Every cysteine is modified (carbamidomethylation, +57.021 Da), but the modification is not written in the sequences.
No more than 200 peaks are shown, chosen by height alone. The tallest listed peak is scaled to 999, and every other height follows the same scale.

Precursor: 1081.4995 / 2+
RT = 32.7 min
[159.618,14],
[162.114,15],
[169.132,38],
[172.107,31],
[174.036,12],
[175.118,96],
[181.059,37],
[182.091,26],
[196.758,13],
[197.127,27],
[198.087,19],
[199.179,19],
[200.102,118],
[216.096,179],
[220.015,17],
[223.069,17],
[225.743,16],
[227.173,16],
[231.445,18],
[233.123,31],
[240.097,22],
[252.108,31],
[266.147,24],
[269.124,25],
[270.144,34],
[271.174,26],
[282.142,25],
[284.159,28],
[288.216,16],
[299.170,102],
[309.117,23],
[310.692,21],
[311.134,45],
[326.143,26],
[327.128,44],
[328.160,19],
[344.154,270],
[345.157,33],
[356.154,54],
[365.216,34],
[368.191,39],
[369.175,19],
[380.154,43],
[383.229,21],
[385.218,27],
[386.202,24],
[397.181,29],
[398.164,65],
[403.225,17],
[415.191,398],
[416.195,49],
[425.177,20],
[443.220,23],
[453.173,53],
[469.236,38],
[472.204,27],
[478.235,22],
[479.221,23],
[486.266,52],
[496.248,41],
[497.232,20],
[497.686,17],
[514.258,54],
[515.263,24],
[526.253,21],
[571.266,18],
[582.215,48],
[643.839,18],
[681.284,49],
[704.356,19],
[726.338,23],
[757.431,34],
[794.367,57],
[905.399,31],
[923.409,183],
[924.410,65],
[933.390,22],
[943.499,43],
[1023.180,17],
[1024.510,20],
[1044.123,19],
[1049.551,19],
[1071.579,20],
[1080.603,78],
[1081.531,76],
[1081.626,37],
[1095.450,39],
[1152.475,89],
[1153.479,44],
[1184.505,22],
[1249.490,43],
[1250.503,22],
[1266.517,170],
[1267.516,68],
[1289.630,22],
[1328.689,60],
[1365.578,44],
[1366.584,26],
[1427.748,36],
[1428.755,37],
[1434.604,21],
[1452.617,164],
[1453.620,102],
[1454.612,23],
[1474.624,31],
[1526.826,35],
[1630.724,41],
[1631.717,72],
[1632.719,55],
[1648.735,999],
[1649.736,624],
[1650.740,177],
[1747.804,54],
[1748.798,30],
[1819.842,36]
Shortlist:
  SQQAVPVSVNGGDEIVEM(+31.99)DR - probable
Modifications: dioxidation on M18
Elemental formula: C87H144N26O36S
Calculated monoisotopic mass: 2160.9957 Da
Precursor mass error: -5.2 ppm
Intensity explained: 75%
Backbone bonds with an ion: 15 of 19
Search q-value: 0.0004
Organism: Flavobacterium johnsoniae
Order not shown by the fragments: S1-Q2, P6-V7, G12-D13, M18-D19
Peaks accounted for: internal VP-28 at 169.132, internal QA-28 at 172.107, y1 at 175.118, internal VP at 197.127, b2-18 at 198.087, internal QA at 200.102, b2 at 216.096, internal PVS-18 at 266.147, internal PVS at 284.159, internal QAV at 299.170, b3-18 at 326.143, b3-17 at 327.128, internal QQA at 328.160, b3 at 344.154, b3 iso1 at 345.157, internal VPVS at 383.229, b4-18 at 397.181, b4-17 at 398.164, b4 at 415.191, b4 iso1 at 416.195, y3 at 453.173, a5 at 486.266, b5-18 at 496.248, b5-17 at 497.232, b5 at 514.258, b5 iso1 at 515.263, y4 at 582.215, y5 at 681.284, y6 at 794.367, y7-18 at 905.399, y7 at 923.409, y7 iso1 at 924.410, y9 at 1095.450, y10 at 1152.475, y10 iso1 at 1153.479, y11-17 at 1249.490, y11-17 iso1 at 1250.503, y11 at 1266.517, y11 iso1 at 1267.516, y12 at 1365.578, y12 iso1 at 1366.584, y13-18 at 1434.604, y13 at 1452.617, y13 iso1 at 1453.620, y13 iso2 at 1454.612, y15-18 at 1630.724, y15-17 at 1631.717, y15-17 iso1 at 1632.719, y15 at 1648.735, y15 iso1 at 1649.736, y15 iso2 at 1650.740, y16 at 1747.804, y16 iso1 at 1748.798

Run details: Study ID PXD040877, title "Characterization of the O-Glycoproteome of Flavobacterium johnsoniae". Organism: Flavobacterium johnsoniae UW101. Protease used: trypsin. Tandem mass spectra were obtained on Orbitrap Fusion Lumos.